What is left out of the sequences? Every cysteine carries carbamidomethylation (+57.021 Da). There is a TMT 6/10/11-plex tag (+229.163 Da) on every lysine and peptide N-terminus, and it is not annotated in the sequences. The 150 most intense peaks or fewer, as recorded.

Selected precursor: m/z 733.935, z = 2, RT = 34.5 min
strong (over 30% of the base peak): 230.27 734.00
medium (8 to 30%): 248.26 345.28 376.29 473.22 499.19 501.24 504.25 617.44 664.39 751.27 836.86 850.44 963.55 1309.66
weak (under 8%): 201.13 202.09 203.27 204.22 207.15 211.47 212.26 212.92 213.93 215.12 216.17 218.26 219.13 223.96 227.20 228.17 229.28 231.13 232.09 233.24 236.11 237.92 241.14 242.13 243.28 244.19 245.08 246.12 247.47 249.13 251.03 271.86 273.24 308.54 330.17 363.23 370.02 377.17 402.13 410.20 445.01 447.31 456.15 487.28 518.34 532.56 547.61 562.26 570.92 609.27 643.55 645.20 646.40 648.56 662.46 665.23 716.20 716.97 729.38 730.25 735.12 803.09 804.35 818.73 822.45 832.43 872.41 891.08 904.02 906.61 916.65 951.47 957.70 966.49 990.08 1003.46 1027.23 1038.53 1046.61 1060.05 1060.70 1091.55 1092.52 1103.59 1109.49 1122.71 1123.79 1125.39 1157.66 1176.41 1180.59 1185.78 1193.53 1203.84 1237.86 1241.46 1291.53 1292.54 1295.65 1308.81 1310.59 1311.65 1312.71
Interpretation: DGVYSVIQK
Reliability: 0.99
Mods: only the fixed ones
Share of listed intensity explained: 29%
Residues the ladder does not order: none
Explained peaks: 376.29 (y1), 504.25 (y2), 617.44 (y3), 664.39 (b4), 345.28 (b1), 473.22 (a3), 501.24 (b3), 963.55 (b7), 751.27 (b5), 850.44 (b6), 822.45 (a6), 402.13 (b2), 1122.71 (y8), 966.49 (y6), 377.17 (y1+i), 646.40 (b4-18), 487.28 (y2-17), 832.43 (b6-18), 665.23 (b4+i), 1091.55 (b8), 1123.79 (y8+i)

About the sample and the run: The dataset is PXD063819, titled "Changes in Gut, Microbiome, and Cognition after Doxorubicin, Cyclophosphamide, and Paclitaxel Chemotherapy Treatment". The sample under study is from Mus musculus. Digestion protease: trypsin. Data were collected on Orbitrap Eclipse. The fragment scans are low resolution (about ±0.5 m/z).